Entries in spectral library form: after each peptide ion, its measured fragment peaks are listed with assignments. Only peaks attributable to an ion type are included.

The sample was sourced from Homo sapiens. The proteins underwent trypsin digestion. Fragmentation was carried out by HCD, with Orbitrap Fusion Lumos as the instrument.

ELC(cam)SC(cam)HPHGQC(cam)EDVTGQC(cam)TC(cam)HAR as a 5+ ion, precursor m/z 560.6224
110.071 [35] <immonium H>
131.081 [8] <TG-CO internal>
133.043 [100] <immonium C(cam)>
141.065 [13] <TG-H2O internal>
159.077 [16] <TG internal>
173.128 [6] <VT-CO internal>
175.119 [35] <y1>
186.088 [19] <GQ internal>
187.107 [18] <DV-CO internal>
201.124 [7] <VT internal>
215.104 [7] <DV internal>
215.139 [47] <a2>
220.076 [6] <C(cam)S-CO internal>
225.123 [13] <b2-H2O>
235.119 [12] <HP internal>
243.135 [7] <b2>
246.156 [36] <y2>
248.071 [8] <C(cam)S internal>
272.071 [7] <C(cam)E-H2O internal>
287.136 [10] <TGQ internal>
290.082 [8] <C(cam)E internal>
298.097 [6] <C(cam)H internal>
346.118 [7] <GQC(cam) internal>
383.215 [30] <y3>
385.157 [26] <b3-H2O>
402.665 [33] <y6++>
405.107 [14] <C(cam)ED internal>
457.689 [18] <y7-H2O++>
458.183 [47] <y7-NH3++>
466.697 [9] <y7++>
486.694 [16] <y8-NH3++>
495.206 [50] <y8++>
502.199 [6] <b8-H2O++>
536.728 [6] <y9-H2O++>
537.220 [18] <y9-NH3++>
543.246 [48] <y4>
545.729 [69] <y9++>
594.737 [27] <b10-H2O++>
603.749 [8] <b10++>
644.294 [62] <y5>
674.753 [17] <b11-H2O++>
739.273 [13] <b12-H2O++>
769.275 [18] <b6-H2O>
796.789 [43] <b13-H2O++>
804.324 [98] <y6>
805.786 [13] <b13++>
915.360 [9] <y7-NH3>
932.380 [10] <y7>
972.380 [6] <y8-NH3>
989.405 [21] <y8>
1003.385 [11] <b8-H2O>
1060.417 [7] <b9-H2O>
1090.453 [12] <y9>
1188.461 [6] <b10-H2O>
Match probability: 99%

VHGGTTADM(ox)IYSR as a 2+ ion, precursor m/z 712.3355
110.071 [60] <immonium H>
136.076 [5] <immonium Y>
175.119 [10] <y1>
209.140 [19] <a2>
237.135 [71] <b2>
294.157 [10] <b3>
351.177 [3] <b4>
425.212 [4] <y3>
621.336 [21] <y5-CH4SO>
630.802 [38] <y12-CH4SO++>
653.803 [9] <y12-H2O++>
662.806 [34] <y12++>
685.338 [9] <y5>
736.367 [6] <y6-CH4SO>
807.401 [6] <y7-CH4SO>
871.392 [3] <y7>
972.434 [5] <y8>
1066.524 [14] <y10-CH4SO>
1123.539 [100] <y11-CH4SO>
1130.520 [8] <y10>
1170.519 [4] <y11-NH3>
1187.538 [41] <y11>
Match probability: 99%